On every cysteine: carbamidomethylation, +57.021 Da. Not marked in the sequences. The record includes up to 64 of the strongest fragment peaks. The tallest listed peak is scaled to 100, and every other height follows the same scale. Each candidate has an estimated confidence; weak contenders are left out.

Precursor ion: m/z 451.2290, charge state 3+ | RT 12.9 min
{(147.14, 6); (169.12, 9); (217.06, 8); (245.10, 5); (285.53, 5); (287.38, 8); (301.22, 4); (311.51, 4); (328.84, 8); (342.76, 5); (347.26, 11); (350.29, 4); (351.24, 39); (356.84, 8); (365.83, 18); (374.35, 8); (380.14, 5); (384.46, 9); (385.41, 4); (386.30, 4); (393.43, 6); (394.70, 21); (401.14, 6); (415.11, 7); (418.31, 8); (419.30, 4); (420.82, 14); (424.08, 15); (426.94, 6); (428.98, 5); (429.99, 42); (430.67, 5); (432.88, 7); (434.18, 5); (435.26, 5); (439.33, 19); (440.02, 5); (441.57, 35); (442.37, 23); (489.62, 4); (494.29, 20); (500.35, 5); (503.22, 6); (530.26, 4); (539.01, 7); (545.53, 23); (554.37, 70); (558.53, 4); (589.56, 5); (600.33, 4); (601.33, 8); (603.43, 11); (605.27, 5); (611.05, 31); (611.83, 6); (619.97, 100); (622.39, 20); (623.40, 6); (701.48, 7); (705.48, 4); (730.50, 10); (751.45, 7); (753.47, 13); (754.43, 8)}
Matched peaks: 147.14 [y1], 347.26 [y3], 494.29 [y4], 622.39 [y5], 751.45 [y6], 426.94 [y7++], 554.37 [y9++], 619.97 [y10++], 245.10 [b2], 401.14 [b3], 500.35 [b4], 601.33 [b5], 301.22 [b5++], 730.50 [b6], 365.83 [b6++], 429.99 [b7++], 539.01 [b9++], 603.43 [b10++], 545.53 [y9-H2O++], 611.05 [y10-H2O++], 356.84 [b6-H2O++], 420.82 [b7-H2O++], 217.06 [a2], 623.40 [y5 M+1]
Best candidate: LMRVTEQM[Oxidation]AEK - 0.99
Mods: oxidation on M8
Formula: C55H98N16O19S2
Theoretical neutral mass: 1350.6636 Da
Precursor mass error: +1.2 ppm
Intensity explained: 56%
Bonds covered: 10 of 10
Taxon: Bacillus subtilis
Observed mass: 1350.665 Da
Residues whose order the peaks leave open: none

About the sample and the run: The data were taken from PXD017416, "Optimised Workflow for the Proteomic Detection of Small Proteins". The sample is from Bacillus subtilis subsp. subtilis str. 168. The sample: strain: 168 trp+; material: cells (intracellular proteins); extract: Lys-C digest; method: LTQ Orbitrap Elite, CID. Precursor fragmentation: CID. Fragment tolerance: 0.5 m/z.